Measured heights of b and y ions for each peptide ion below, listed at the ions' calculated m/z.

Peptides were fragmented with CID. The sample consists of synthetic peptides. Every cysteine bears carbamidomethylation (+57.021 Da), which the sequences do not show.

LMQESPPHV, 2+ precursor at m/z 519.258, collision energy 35
#1 225.1290;12 y4 2+
#2 245.1318;149 b2
#3 255.1452;73 y2
#4 268.6450;11 y5 2+
#5 333.1663;10 y6 2+
#6 352.1979;63 y3
#7 373.1904;143 b3
#8 397.1956;957 y7 2+
#9 449.2507;1000 y4
#10 460.7184;377 b8 2+
#11 462.7158;190 y8 2+
#12 502.2330;485 b4
#13 536.2827;296 y5
#14 589.2650;441 b5
#15 665.3253;281 y6
#16 686.3178;22 b6
#17 783.3705;5 b7
#18 793.3839;453 y7
#19 920.4294;25 b8
#20 924.4244;12 y8

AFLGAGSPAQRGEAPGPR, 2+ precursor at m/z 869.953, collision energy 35
#1 272.1717;16 y2
#2 329.1932;13 y3
#3 332.1969;6 b3
#4 389.2183;19 b4
#5 426.2459;223 y4
#6 460.2554;14 b5
#7 484.2570;11 y9 2+
#8 497.2831;677 y5
#9 517.2769;13 b6
#10 557.2936;5 b12 2+
#11 568.3020;130 y11 2+
#12 604.3090;19 b7
#13 611.8180;41 y12 2+
#14 626.3256;43 y6
#15 640.3287;61 y13 2+
#16 657.3335;15 b14 2+
#17 675.8473;53 y14 2+
#18 683.3471;239 y7
#19 701.3617;7 b8
#20 704.3580;70 y15 2+
#21 734.3706;15 b16 2+
#22 760.9000;84 y16 2+
#23 772.3988;11 b9
#24 834.4343;61 y17 2+
#25 839.4482;102 y8
#26 900.4574;7 b10
#27 967.5068;13 y9
#28 1038.5439;15 y10
#29 1056.5585;115 b11
#30 1113.5800;42 b12
#31 1135.5967;29 y11
#32 1222.6287;7 y12
#33 1242.6226;1000 b13
#34 1279.6501;18 y13
#35 1313.6597;409 b14
#36 1350.6873;6 y14
#37 1407.7087;8 y15
#38 1410.7124;7 b15
#39 1467.7339;61 b16
#40 1520.7928;3 y16
#41 1564.7866;37 b17

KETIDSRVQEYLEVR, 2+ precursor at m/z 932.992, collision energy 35
#1 274.1874;155 y2
#2 359.1925;6 b3
#3 403.2299;24 y3
#4 468.7429;3 y7 2+
#5 472.2766;10 b4
#6 516.3140;31 y4
#7 518.2771;1 y8 2+
#8 529.2855;9 b9 2+
#9 587.3035;117 b5
#10 593.8068;22 b10 2+
#11 596.3276;11 y9 2+
#12 639.8437;1000 y10 2+
#13 674.3356;7 b6
#14 675.3384;24 b11 2+
#15 679.3774;346 y5
#16 697.3572;53 y11 2+
#17 731.8804;16 b12 2+
#18 753.8992;20 y12 2+
#19 796.4017;73 b13 2+
#20 804.4230;796 y13 2+
#21 808.4199;61 y6
#22 830.4366;69 b7
#23 845.9360;46 b14 2+
#24 868.9443;130 y14 2+
#25 929.5051;2 b8
#26 936.4785;33 y7
#27 1035.5470;172 y8
#28 1057.5636;36 b9
#29 1186.6062;259 b10
#30 1191.6481;12 y9
#31 1278.6801;286 y10
#32 1349.6696;16 b11
#33 1393.7070;9 y11
#34 1462.7537;28 b12
#35 1506.7911;3 y12
#36 1591.7963;400 b13
#37 1607.8387;2 y13
#38 1690.8646;96 b14

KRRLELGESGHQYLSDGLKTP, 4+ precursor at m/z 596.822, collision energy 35
#1 173.1103;2 y3 2+
#2 185.4677;6 b4 3+
#3 217.1183;52 y2
#4 221.1559;2 b3 2+
#5 228.4819;2 b5 3+
#6 258.1630;5 y5 2+
#7 266.1766;4 b6 3+
#8 285.1837;3 b7 3+
#9 285.2033;3 b2
#10 315.6765;3 y6 2+
#11 328.1979;5 b8 3+
#12 342.2192;15 b5 2+
#13 345.2133;18 y3
#14 357.2086;6 b9 3+
#15 359.1925;5 y7 2+
#16 376.2158;4 b10 3+
#17 415.7346;8 y8 2+
#18 420.2191;3 y11 3+
#19 439.2262;10 y12 3+
#20 441.3045;10 b3
#21 458.2973;14 y4
#22 464.5883;411 b12 3+
#23 468.2369;12 y13 3+
#24 491.7932;46 b8 2+
#25 497.2662;29 y9 2+
#26 511.2511;16 y14 3+
#27 515.3188;47 y5
#28 535.3093;23 b9 2+
#29 554.3885;39 b4
#30 556.6374;219 b14 3+
#31 561.2955;163 y10 2+
#32 563.8200;1000 b10 2+
#33 585.6481;104 b15 3+
#34 623.9904;293 b16 3+
#35 629.8250;10 y11 2+
#36 630.3457;25 y6
#37 632.3495;297 b11 2+
#38 648.6618;12 y18 3+
#39 658.3357;12 y12 2+
#40 683.4311;15 b5
#41 696.3787;66 b12 2+
#42 700.6955;28 y19 3+
#43 701.8517;21 y13 2+
#44 717.3777;165 y7
#45 752.7292;29 y20 3+
#46 766.3730;11 y14 2+
#47 777.9104;48 b13 2+
#48 794.8837;15 y15 2+
#49 796.5152;11 b6
#50 830.4618;63 y8
#51 834.4525;36 b14 2+
#52 851.4258;6 y16 2+
#53 853.5366;7 b7
#54 935.4819;78 b16 2+
#55 963.9927;87 b17 2+
#56 972.4891;3 y18 2+
#57 982.5792;3 b8
#58 993.5251;28 y9
#59 1020.5347;515 b18 2+
#60 1050.5397;1 y19 2+
#61 1069.6113;1 b9
#62 1084.5822;7 b19 2+
#63 1121.5837;4 y10
#64 1126.6327;1 b10
#65 1128.5902;1 y20 2+

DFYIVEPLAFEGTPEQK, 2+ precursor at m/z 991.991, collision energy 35
#1 404.2140;13 y3
#2 426.1660;166 b3
#3 468.2271;3 y8 2+
#4 501.2667;334 y4
#5 539.2500;195 b4
#6 560.2877;25 y10 2+
#7 602.3144;102 y5
#8 608.8140;47 y11 2+
#9 638.3184;213 b5
#10 659.3359;122 y6
#11 673.3353;13 y12 2+
#12 767.3610;351 b6
#13 779.4116;69 y14 2+
#14 788.3785;158 y7
#15 860.9432;88 y15 2+
#16 864.4138;33 b7
#17 934.4775;55 y16 2+
#18 935.4469;279 y8
#19 977.4979;79 b8
#20 1006.4840;88 y9
#21 1048.5350;157 b9
#22 1119.5681;43 y10
#23 1195.6034;113 b10
#24 1216.6208;1000 y11
#25 1324.6460;101 b11
#26 1345.6635;662 y12
#27 1381.6675;60 b12
#28 1444.7318;236 y13
#29 1482.7151;299 b13
#30 1557.8159;38 y14
#31 1579.7679;8 b14
#32 1708.8104;16 b15
#33 1720.8793;8 y15
#34 1836.8690;23 b16

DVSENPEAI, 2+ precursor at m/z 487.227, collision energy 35
#1 203.1390;171 y2
#2 215.1026;136 b2
#3 302.1347;30 b3
#4 332.1816;21 y3
#5 429.2344;1000 y4
#6 431.1772;222 b4
#7 543.2773;310 y5
#8 545.2202;753 b5
#9 642.2729;49 b6
#10 672.3199;85 y6
#11 759.3519;289 y7
#12 771.3156;431 b7
#13 842.3527;921 b8
#14 858.4203;4 y8

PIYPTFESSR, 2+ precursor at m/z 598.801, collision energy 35
#1 175.1190;1 y1
#2 211.1441;221 b2
#3 262.1510;4 y2
#4 313.1506;2 y5 2+
#5 349.1830;25 y3
#6 363.6745;5 y6 2+
#7 374.2074;297 b3
#8 412.2009;36 y7 2+
#9 471.2602;9 b4
#10 478.2256;25 y4
#11 493.7325;457 y8 2+
#12 550.2745;2 y9 2+
#13 572.3079;9 b5
#14 625.2940;26 y5
#15 719.3763;10 b6
#16 726.3417;42 y6
#17 823.3945;1000 y7
#18 848.4189;15 b7
#19 935.4509;3 b8
#20 986.4578;632 y8
#21 1022.4829;1 b9
#22 1099.5419;26 y9

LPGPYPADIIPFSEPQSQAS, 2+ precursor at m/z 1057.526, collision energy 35
#1 392.1776;3 y4
#2 520.2361;2 y5
#3 528.2817;41 b5
#4 617.2889;136 y6
#5 625.3344;1 b6
#6 696.3715;13 b7
#7 746.3315;29 y7
#8 811.3985;13 b8
#9 833.3635;43 y8
#10 924.4825;96 b9
#11 980.4319;9 y9
#12 1037.5667;1000 b10
#13 1077.4847;897 y10
#14 1134.6194;3 b11
#15 1190.5688;81 y11
#16 1281.6877;61 b12
#17 1303.6528;7 y12
#18 1368.7198;44 b13
#19 1418.6798;17 y13
#20 1497.7625;213 b14
#21 1586.7697;78 y15
#22 1722.8738;10 b16
#23 1809.9058;7 b17

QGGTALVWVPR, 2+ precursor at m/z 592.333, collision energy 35
#1 175.1190;44 y1
#2 186.0873;23 b2
#3 243.1088;16 b3
#4 272.1717;567 y2
#5 344.1565;55 b4
#6 371.2401;606 y3
#7 385.2396;3 y6 2+
#8 415.1936;42 b5
#9 471.2820;6 y8 2+
#10 499.7927;57 y9 2+
#11 528.2776;167 b6
#12 528.3035;167 y10 2+
#13 557.3195;1000 y4
#14 627.3461;217 b7
#15 656.3879;683 y5
#16 769.4719;332 y6
#17 813.4254;155 b8
#18 840.5090;207 y7
#19 912.4938;285 b9
#20 941.5567;39 y8
#21 998.5782;61 y9
#22 1055.5996;16 y10

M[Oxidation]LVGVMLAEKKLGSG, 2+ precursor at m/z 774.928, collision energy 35
#1 220.0928;2 y3
#2 261.1267;146 b2
#3 333.1768;66 y4
#4 360.1952;297 b3
#5 395.2269;16 y8 2+
#6 417.2166;141 b4
#7 461.2718;416 y5
#8 516.2850;220 b5
#9 517.2892;88 y10 2+
#10 544.7958;49 b10 2+
#11 566.8234;52 y11 2+
#12 589.3668;713 y6
#13 595.3341;331 y12 2+
#14 608.8433;302 b11 2+
#15 644.8683;599 y13 2+
#16 647.3255;222 b6
#17 665.3853;1000 b12 2+
#18 693.8960;257 b13 2+
#19 701.4103;263 y14 2+
#20 718.4094;561 y7
#21 737.4120;503 b14 2+
#22 760.4096;328 b7
#23 789.4465;575 y8
#24 831.4467;212 b8
#25 902.5306;577 y9
#26 960.4893;348 b9
#27 1033.5710;915 y10
#28 1088.5842;191 b10
#29 1132.6394;102 y11
#30 1189.6609;644 y12
#31 1216.6792;219 b11
#32 1288.7294;169 y13
#33 1329.7633;21 b12
#34 1386.7848;4 b13
#35 1401.8134;15 y14

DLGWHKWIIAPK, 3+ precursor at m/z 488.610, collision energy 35
#1 147.1128;22 y1
#2 158.1050;3 y3 2+
#3 229.1183;64 b2
#4 244.1656;41 y2
#5 271.1891;6 y5 2+
#6 286.1397;12 b3
#7 305.1426;3 b5 2+
#8 315.2027;90 y3
#9 364.2287;39 y6 2+
#10 369.1901;8 b6 2+
#11 428.2762;188 y7 2+
#12 428.2867;188 y4
#13 462.2298;87 b7 2+
#14 472.2191;25 b4
#15 496.8056;50 y8 2+
#16 518.7718;67 b8 2+
#17 541.3708;64 y5
#18 575.3138;15 b9 2+
#19 589.8453;74 y9 2+
#20 609.2780;32 b5
#21 610.8324;51 b10 2+
#22 618.3560;1000 y10 2+
#23 659.3588;49 b11 2+
#24 674.8981;12 y11 2+
#25 727.4501;59 y6
#26 737.3729;40 b6
#27 855.5451;9 y7
#28 923.4523;7 b7
#29 992.6040;14 y8
#30 1036.5363;3 b8
#31 1149.6204;1 b9
#32 1220.6575;1 b10

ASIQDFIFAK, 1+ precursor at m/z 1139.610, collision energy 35
#1 365.2183;256 y3
#2 400.2191;46 b4
#3 478.3024;362 y4
#4 515.2460;103 b5
#5 625.3708;1000 y5
#6 662.3144;292 b6
#7 740.3978;394 y6
#8 775.3985;340 b7
#9 868.4564;225 y7
#10 922.4669;265 b8
#11 981.5404;176 y8
#12 993.5040;259 b9
#13 1068.5724;44 y9

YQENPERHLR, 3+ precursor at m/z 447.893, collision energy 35
#1 175.1190;11 y1
#2 213.1346;3 y3 2+
#3 288.2030;3 y2
#4 291.1852;24 y4 2+
#5 292.1292;209 b2
#6 355.7065;7 y5 2+
#7 404.2328;88 y6 2+
#8 421.1718;38 b3
#9 425.2619;14 y3
#10 459.2092;10 b7 2+
#11 461.2543;99 y7 2+
#12 525.7756;1000 y8 2+
#13 527.7387;11 b8 2+
#14 535.2147;11 b4
#15 581.3630;266 y4
#16 584.2807;19 b9 2+
#17 589.8049;368 y9 2+
#18 632.2675;5 b5
#19 710.4056;1 y5
#20 761.3101;3 b6
#21 807.4584;1 y6
#22 917.4112;1 b7
#23 1054.4701;1 b8